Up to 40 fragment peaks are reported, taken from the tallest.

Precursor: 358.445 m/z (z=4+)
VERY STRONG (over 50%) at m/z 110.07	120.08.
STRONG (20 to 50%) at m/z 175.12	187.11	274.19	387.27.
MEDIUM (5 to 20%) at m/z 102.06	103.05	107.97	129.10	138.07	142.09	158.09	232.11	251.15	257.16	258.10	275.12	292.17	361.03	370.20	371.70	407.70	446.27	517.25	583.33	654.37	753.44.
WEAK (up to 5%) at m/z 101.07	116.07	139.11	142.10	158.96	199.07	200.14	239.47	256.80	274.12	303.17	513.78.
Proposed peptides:
* FEKLC[Carbamidomethyl]VAHGITR [0.99]
Modified residues: carbamidomethylation on C5
Elemental formula: C63H103N19O17S
Calculated monoisotopic mass: 1429.7500 Da
Intensity explained: 51%
Observed mass: 1429.751 Da
Order taken from the database: F1-K3, L4-C5, G9-T11
Interpreted peaks: 102.06 is immonium E, 110.07 is immonium H, 120.08 is immonium F, 158.09 is y1-NH3, 175.12 is y1, 274.12 is internal-LC[Carbamidomethyl], 292.17 is y5++, 446.27 is y4, 513.78 is y9++, 583.33 is y5, 654.37 is y6, 753.44 is y7

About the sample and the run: Origin (species): Rattus norvegicus. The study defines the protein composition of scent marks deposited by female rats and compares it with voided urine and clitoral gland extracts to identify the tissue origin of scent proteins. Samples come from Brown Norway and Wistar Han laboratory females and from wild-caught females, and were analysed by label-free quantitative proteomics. Conditions of this sample: method: nanoLC-MS/MS, data-dependent acquisition, label-free. Proteolysis: trypsin.